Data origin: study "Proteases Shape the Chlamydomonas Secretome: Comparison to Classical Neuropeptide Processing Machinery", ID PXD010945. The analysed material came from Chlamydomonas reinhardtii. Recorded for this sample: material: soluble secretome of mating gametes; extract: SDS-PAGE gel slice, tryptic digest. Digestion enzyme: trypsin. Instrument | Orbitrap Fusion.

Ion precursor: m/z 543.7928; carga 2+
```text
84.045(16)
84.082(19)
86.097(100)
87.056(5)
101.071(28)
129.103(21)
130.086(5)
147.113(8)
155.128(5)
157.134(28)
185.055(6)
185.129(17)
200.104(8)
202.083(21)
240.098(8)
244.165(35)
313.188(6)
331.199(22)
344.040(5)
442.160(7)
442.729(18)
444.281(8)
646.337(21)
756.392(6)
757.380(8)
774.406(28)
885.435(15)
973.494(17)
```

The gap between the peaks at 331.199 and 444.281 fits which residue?
Delta = 113.082; match: leucine or isoleucine (L/I) (residue mass 113.084).

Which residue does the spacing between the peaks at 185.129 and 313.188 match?
The two peaks differ by 128.059; this matches glutamine (Q), residue mass 128.059.

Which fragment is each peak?
84.045 is Q-NH3 immonium; 84.082 is K-NH3 immonium; 86.097 is L/I immonium; 101.071 is Q immonium; 129.103 is y(1)-H2O; 130.086 is y(1)-NH3; 147.113 is y(1); 157.134 is a(2); 185.129 is b(2); 200.104 is AQ internal; 244.165 is y(2); 313.188 is b(3); 331.199 is y(3); 442.729 is y(8)-H2O++; 444.281 is y(4); 646.337 is y(6); 756.392 is b(7); 757.380 is y(7)-NH3; 774.406 is y(7); 885.435 is y(8)-NH3; 973.494 is y(9)

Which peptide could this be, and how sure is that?
IAQQSDLSPK
Match probability: 99%

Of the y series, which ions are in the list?
y1, y2, y3, y4, y6, y7 and y9.

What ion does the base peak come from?
Ion: L/I immonium. m/z: 86.097. Corresponds to the immonium ion of leucine or isoleucine.

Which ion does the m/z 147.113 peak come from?
At m/z 147.113: y(1), corresponding to the last residue (K), charge 1+.